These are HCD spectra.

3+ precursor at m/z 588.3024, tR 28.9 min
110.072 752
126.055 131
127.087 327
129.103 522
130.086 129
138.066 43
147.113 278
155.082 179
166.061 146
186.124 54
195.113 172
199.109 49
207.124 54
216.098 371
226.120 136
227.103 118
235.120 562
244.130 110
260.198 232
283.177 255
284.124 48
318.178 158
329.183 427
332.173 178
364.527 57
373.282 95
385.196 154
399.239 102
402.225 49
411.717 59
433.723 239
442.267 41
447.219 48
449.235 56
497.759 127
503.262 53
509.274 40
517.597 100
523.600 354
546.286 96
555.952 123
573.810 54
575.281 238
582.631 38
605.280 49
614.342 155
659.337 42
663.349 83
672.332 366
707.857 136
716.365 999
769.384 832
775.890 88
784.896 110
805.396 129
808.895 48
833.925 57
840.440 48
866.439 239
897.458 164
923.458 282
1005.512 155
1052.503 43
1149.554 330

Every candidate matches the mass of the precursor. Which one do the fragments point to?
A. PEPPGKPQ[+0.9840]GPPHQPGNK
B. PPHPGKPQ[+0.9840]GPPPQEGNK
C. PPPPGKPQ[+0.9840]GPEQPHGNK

PPHPGKPQ[+0.9840]GPPPQEGNK, option B. Looking at matched b and y ions, we get 4 for A, 23 for B and 6 for C.

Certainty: confident, 99%
Matched peaks: 147.113 y1 +K, 318.178 y3 +GN, 447.219 y4 +E, 575.281 y5 +Q, 672.332 y6 +P, 769.384 y7 +P, 385.196 y7(2+), 866.439 y8 +P, 433.723 y8(2+), 923.458 y9 +G, 1052.503 y10 +Q[+0.9840], 1149.554 y11 +P, 716.365 y14(2+) +PGK, 784.896 y15(2+) +H, 523.600 y15(3+), 555.952 y16(3+) +P, 195.113 b2 +PP, 332.173 b3 +H, 614.342 b6 +PGK, 840.440 b8 +PQ[+0.9840], 897.458 b9 +G, 449.235 b9(2+), 497.759 b10(2+) +P, 546.286 b11(2+) +P, 808.895 b16(2+), 129.103 y1-H2O, 130.086 y1-NH3, 244.130 y2-NH3, 707.857 y14-NH3(2+), 775.890 y15-H2O(2+), 411.717 b8-H2O(2+), 582.631 precursor-NH3(3+), 127.087 internal PG-CO, 155.082 internal PG, 186.124 internal GK, 199.109 internal PQ[+0.9840]-CO, 207.124 internal PH-CO, 226.120 internal PQ, 227.103 internal PQ[+0.9840], 235.120 internal PH, 283.177 internal PGK, 284.124 internal PQ[+0.9840]G, 509.274 internal PGKPQ[+0.9840], 110.072 imm(H)